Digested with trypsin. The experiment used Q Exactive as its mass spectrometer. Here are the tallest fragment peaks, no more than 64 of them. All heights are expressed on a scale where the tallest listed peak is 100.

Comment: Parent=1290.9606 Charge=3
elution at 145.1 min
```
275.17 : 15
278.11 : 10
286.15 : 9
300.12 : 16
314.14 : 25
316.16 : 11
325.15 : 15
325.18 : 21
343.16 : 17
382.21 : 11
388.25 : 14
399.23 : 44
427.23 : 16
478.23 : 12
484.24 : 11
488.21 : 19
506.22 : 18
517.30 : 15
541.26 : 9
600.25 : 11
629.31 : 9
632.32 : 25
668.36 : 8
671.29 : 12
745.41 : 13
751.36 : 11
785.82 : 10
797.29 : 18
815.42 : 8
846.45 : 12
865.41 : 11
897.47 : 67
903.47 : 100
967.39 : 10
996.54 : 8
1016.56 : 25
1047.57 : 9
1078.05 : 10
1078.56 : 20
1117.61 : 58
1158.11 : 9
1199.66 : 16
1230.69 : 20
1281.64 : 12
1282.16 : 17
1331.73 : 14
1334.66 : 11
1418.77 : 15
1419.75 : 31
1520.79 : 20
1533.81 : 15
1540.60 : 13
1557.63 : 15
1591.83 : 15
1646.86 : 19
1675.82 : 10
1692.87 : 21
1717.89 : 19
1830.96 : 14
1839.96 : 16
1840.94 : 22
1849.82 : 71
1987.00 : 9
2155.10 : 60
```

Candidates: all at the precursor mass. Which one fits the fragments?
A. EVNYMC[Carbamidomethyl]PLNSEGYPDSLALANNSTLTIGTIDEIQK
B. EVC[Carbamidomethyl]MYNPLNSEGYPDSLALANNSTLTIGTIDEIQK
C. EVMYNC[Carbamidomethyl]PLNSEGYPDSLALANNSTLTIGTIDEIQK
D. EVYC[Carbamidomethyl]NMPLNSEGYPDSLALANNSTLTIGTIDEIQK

Option A: EVNYMC[Carbamidomethyl]PLNSEGYPDSLALANNSTLTIGTIDEIQK. Matches (b and y ions) = 19 for A, 17 for B, 17 for C and 17 for D.

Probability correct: 90%
Interpreted peaks: y2 +QK 275.17, y3 +I 388.25, y4 +E 517.30, y5 +D 632.32, y6 +I 745.41, y7 +T 846.45, y8 +G 903.47, y9 +I 1016.56, y10 +T 1117.61, y11 +L 1230.69, y12 +T 1331.73, y13 +S 1418.77, y15 +NN 1646.86, y16 +A 1717.89, y17 +L 1830.96, b3 +EVN 343.16, b4 +Y 506.22, b6 +MC[Carbamidomethyl] 797.29, b13 1557.63, y15-NH3++ 815.42, b3-H2O 325.15, b4-H2O 488.21, b13-NH3 1540.60, a4 478.23, internal NY 278.11, internal PDS 300.12, internal PLN 325.18, internal PDSLA 484.24, internal PLNSE 541.26